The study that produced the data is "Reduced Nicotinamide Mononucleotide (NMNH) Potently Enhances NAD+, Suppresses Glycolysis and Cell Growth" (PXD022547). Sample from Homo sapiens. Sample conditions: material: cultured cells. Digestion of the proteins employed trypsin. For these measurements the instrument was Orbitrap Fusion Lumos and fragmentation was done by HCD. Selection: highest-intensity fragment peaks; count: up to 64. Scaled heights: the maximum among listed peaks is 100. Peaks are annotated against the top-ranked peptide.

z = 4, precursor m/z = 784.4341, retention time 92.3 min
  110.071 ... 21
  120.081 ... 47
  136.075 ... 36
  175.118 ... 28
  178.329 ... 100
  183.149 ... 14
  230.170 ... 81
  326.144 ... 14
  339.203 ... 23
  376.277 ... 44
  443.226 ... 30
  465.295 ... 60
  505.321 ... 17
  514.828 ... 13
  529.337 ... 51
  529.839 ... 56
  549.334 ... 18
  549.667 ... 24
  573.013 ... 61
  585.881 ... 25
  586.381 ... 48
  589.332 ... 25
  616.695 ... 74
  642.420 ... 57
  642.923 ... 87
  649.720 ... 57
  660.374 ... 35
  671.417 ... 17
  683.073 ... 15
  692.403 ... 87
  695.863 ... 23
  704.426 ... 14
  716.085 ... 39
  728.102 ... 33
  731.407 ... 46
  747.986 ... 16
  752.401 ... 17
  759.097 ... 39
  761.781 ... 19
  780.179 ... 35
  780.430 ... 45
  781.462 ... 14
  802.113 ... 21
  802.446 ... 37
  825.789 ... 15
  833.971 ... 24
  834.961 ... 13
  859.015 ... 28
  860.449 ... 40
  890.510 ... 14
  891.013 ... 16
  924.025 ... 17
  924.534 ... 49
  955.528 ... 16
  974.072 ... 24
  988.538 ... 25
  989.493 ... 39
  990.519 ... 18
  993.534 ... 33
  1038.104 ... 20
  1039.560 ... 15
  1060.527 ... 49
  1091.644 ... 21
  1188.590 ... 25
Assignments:
  175.118 y1
  230.170 whole tag
  465.295 b4²⁺
  514.828 b5²⁺
  549.334 b8³⁺
  549.667 b8³⁺+i
  573.013 b9³⁺
  589.332 y5
  616.695 b10³⁺
  649.720 b11³⁺
  660.374 y6
  692.403 b12³⁺
  716.085 b13³⁺
  731.407 y7
  759.097 b14³⁺
  780.179 precursor-NH3⁴⁺
  780.430 precursor-NH3⁴⁺+i
  802.113 b15³⁺
  802.446 b15³⁺+i
  825.789 b16³⁺
  859.015 b9²⁺
  860.449 y8
  924.534 b10²⁺
  974.072 b11²⁺
  989.493 y9
  1038.104 b12²⁺
  1060.527 y10
  1188.590 y11
Ranking: {"[+229.1629]-K[+229.1629]NLDVMK[+229.1629]EAMVQAEEAAAEITR": "99%"}
Elemental formula: C126[13C]12H235N32[15N]3O42S2
Theoretical neutral mass: 3133.7084 Da
Precursor error: -0.3 ppm
Protein's organism: Homo sapiens
Measured neutral mass: 3133.707 Da
Order not shown by the fragments: K1-D4, M6-E8, A18-T21